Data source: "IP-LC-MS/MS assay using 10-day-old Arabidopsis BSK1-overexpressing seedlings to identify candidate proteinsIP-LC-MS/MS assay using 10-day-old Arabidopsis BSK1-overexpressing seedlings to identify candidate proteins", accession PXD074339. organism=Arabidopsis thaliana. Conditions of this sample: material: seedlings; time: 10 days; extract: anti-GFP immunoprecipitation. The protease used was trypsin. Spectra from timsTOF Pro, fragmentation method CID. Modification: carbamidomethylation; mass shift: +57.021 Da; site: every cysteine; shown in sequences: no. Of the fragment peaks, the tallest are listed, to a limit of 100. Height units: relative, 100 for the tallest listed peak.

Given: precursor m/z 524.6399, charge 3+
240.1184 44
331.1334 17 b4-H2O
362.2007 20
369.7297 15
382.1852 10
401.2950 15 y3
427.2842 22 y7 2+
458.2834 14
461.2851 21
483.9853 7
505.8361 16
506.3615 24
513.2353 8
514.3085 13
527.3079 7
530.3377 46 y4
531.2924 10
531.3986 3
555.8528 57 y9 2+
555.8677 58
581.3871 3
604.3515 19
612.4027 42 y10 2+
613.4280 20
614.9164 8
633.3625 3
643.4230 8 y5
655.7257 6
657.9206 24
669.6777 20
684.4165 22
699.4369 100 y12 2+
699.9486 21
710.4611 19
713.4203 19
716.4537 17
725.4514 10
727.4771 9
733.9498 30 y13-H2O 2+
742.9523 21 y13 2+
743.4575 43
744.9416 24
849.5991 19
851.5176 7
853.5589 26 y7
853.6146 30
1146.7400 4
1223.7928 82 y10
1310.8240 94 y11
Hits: {"SSSSITRPLIEILR": "very strong, 99%"}
Molecular formula: C68H122N20O22 | Intensity explained: 47% | Bond coverage: 9 of 13 | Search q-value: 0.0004 | Termini: one end was not made by the enzyme